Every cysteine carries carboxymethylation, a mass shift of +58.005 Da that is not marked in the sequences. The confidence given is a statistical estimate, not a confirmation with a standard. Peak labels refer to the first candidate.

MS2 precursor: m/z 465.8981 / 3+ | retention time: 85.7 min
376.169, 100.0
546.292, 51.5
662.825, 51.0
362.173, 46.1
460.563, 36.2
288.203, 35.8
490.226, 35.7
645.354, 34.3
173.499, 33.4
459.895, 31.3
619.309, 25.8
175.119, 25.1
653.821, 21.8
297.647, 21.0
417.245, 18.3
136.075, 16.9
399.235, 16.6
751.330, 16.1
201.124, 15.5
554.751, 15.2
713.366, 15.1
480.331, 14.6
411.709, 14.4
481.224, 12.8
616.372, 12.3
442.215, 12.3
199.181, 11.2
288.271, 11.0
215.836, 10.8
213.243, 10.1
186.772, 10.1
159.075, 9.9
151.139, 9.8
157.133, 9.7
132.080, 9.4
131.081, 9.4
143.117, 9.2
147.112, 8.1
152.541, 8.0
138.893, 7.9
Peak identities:
y1	175.12
y2	288.20
y3	417.25
y4	546.29
y5	645.35
y10^2	619.31
y11^2	662.83
b2	159.08
b7	751.33
y3-18	399.24
y11-18^2	653.82
a2	131.08
parent-18^3	459.90
SL internal	201.12
Candidates, best first: {"ASLLQAEVEELR with a calcium ion in place of two protons (+37.947 Da) (unlocalised)": "highly likely"}
Neutral mass: 1394.672 Da

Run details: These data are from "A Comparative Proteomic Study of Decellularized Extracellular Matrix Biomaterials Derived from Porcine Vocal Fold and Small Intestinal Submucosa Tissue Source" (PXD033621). The sample was sourced from Sus scrofa. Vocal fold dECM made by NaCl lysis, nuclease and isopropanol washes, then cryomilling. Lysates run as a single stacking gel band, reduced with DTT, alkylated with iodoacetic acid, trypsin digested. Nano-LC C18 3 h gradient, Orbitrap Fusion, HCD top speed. Conditions of this sample: material: vocal fold; treatment: native (not decellularized). Enzyme: trypsin. The peptides were measured on Orbitrap Fusion.